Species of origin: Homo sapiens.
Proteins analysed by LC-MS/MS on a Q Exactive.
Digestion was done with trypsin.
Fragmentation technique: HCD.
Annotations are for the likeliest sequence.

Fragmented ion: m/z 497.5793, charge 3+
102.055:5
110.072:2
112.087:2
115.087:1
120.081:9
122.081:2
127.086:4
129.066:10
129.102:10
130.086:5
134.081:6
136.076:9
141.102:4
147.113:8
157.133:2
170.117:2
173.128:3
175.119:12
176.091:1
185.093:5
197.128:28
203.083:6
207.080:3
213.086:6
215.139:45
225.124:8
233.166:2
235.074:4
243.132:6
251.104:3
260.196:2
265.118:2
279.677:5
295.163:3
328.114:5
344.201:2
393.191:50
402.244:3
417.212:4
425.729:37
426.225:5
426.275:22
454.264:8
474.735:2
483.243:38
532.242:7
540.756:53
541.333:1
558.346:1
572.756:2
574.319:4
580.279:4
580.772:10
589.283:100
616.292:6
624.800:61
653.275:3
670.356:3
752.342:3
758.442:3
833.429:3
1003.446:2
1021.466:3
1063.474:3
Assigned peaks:
y1 175.119
y3 402.244
y4 558.346
y4(2+) 279.677
y5(2+) 344.201
y6(2+) 425.729
y7(2+) 483.243
y8(2+) 540.756
y9(2+) 589.283
y9(3+) 393.191
y10(2+) 624.800
b2 243.132
y5-NH3 670.356
y6-NH3 833.429
y6-NH3(2+) 417.212
y7-NH3(2+) 474.735
y8-NH3 1063.474
y8-NH3(2+) 532.242
y9-H2O(2+) 580.279
y9-NH3(2+) 580.772
y10-NH3(2+) 616.292
b2-H2O 225.124
a1 102.055
a2 215.139
int. PD-CO 185.093
int. PD 213.086
int. PDD 328.114
Imm-R-NH3 112.087
Imm-Y 136.076
Candidates:
#1 EIAPDDYERINR, secure, 99%
Elemental formula: C63H99N19O23; Calculated mass: 1489.7161 Da; Precursor mass error: -0.0 ppm; Bonds covered: 9 of 11; Protein match: Phospholipid-transporting ATPase IG (ATP11C, Q8NB49); Observed mass: 1489.716 Da; Order not fixed by the main ion series: E1-I2, I10-N11